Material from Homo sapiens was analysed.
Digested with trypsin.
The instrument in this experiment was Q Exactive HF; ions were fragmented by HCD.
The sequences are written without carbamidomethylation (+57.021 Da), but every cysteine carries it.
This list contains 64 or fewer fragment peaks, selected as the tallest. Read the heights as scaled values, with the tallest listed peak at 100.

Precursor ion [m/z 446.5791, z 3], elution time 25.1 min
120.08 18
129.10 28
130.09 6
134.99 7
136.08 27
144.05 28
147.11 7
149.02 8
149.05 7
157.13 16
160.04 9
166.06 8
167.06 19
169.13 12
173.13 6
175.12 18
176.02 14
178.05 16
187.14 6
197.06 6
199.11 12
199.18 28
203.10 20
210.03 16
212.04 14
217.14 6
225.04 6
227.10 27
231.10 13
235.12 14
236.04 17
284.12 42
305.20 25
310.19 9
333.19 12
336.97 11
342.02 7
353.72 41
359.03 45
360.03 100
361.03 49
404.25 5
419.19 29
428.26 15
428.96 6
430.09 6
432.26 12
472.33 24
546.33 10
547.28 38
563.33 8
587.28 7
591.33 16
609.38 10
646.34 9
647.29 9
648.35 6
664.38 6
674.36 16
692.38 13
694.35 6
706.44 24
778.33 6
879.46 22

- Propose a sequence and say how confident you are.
  RVTAYTVDVTGR
Confidence in the match: 99%

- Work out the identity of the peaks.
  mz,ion
136.08,imm Y
175.12,y1
333.19,y3
428.26,b4
432.26,y4
547.28,y5
563.33,a5
591.33,b5
646.34,y6
664.38,a6
674.36,b6-H2O
692.38,b6

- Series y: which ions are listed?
  y1, y3, y4, y5 and y6.

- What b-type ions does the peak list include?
  b4, b5 and b6.